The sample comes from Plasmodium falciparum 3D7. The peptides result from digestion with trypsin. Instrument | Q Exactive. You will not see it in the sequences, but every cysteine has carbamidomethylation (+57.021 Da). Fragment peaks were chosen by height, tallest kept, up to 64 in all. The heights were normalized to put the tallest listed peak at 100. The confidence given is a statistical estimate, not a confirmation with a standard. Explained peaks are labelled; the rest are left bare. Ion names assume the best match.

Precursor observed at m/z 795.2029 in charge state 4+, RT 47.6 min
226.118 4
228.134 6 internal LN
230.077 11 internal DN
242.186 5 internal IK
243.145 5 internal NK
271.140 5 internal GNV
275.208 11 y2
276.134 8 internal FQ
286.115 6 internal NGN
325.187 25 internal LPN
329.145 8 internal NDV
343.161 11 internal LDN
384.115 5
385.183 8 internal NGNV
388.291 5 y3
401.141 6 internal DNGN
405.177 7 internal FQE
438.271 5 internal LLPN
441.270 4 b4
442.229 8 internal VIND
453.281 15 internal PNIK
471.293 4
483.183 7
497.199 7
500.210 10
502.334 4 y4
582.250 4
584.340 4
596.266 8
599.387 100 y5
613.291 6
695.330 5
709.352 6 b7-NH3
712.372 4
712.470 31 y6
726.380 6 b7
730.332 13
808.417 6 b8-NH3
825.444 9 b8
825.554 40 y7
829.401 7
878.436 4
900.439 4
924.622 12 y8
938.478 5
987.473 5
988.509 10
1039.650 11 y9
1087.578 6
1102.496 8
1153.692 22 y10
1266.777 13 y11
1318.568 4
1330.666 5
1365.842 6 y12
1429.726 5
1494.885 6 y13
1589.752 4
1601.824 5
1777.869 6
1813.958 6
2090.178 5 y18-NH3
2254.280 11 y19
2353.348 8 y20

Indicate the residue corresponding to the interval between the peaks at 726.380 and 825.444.
They sit 99.064 apart, and that matches valine (V) (residue mass 99.068).

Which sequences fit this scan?
1) VLLDNGNVVFQELNKEVINDVLLPNIKK (0.99)

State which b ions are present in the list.
b4, b7 and b8.

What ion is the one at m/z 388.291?
The ion y3 gives the peak at m/z 388.291; it corresponds to the last 3 residues (IKK), charge 1+.

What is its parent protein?
protein-histidine N-methyltransferase (PF3D7_1022100, C6S3D3), residues 91 to 118.